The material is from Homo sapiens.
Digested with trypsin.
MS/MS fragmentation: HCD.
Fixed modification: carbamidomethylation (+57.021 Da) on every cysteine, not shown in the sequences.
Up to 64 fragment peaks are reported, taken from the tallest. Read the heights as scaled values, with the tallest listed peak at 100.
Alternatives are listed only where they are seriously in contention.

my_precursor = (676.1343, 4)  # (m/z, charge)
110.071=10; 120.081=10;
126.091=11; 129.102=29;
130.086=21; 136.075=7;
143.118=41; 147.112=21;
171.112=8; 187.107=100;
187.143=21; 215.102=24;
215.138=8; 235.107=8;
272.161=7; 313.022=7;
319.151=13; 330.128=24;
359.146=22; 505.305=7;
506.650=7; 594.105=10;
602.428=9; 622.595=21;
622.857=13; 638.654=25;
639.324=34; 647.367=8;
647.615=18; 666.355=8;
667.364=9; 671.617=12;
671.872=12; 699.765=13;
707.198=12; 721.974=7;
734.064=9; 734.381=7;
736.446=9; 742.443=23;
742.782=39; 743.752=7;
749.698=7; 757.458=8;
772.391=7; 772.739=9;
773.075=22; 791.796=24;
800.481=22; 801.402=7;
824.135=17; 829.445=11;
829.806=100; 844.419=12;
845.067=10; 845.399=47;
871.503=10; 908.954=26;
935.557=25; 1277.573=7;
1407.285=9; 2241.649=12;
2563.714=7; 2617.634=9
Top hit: DVDFELIKVEGKVGGRLEDTKLIK, probability 90%
Mods: none
Chemical formula: C121H205N31O38
Cleavages seen: 10 of 23
Organism: Homo sapiens
Ion assignments: 120.081 imm(F), 129.102 y1-H2O, 130.086 y1-NH3, 147.112 y1, 187.107 a2, 187.143 y3 2+, 215.102 b2, 330.128 b3, 505.305 y14 3+, 602.428 y5, 671.872 p-NH3 4+, 734.381 b20 3+, 742.443 y20 3+, 742.782 y20 3+ 13C, 757.458 y14 2+, 829.806 y22 3+, 871.503 y16 2+, 935.557 y17 2+